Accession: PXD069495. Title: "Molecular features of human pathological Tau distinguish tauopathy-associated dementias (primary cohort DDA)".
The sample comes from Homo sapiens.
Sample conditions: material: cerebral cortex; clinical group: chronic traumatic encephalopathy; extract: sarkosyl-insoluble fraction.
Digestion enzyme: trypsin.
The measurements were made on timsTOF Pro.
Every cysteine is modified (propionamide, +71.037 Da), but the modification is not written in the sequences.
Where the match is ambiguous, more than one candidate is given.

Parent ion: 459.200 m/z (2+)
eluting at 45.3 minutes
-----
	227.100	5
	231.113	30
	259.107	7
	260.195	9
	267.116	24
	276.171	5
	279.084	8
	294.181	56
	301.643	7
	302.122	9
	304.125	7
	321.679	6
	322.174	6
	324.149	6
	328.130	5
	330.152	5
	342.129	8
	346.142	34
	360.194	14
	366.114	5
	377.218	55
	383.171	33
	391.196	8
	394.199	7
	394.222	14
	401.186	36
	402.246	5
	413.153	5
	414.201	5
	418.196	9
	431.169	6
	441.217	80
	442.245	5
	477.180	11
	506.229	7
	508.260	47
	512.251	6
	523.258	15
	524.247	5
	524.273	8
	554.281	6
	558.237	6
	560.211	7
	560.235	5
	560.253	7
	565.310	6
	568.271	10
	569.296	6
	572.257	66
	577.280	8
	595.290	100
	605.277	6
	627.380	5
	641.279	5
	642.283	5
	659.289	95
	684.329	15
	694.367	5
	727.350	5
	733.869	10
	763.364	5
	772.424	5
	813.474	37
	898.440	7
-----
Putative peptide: [Glu->pyro-Glu]-EFSMM[Oxidation]FK, low
Measured neutral mass: 916.385 Da
Fragment ions:
595.290  y5-CH4SO
659.289  y5
441.217  y3
572.257  y4
294.181  y2
377.218  y3-CH4SO
508.260  y4-CH4SO
346.142  b3
231.113  a2
477.180  b4
259.107  b2
330.152  y5(2+)
328.130  b3-H2O
641.279  y5-H2O
276.171  y2-H2O
366.114  SMM[Oxidation] internal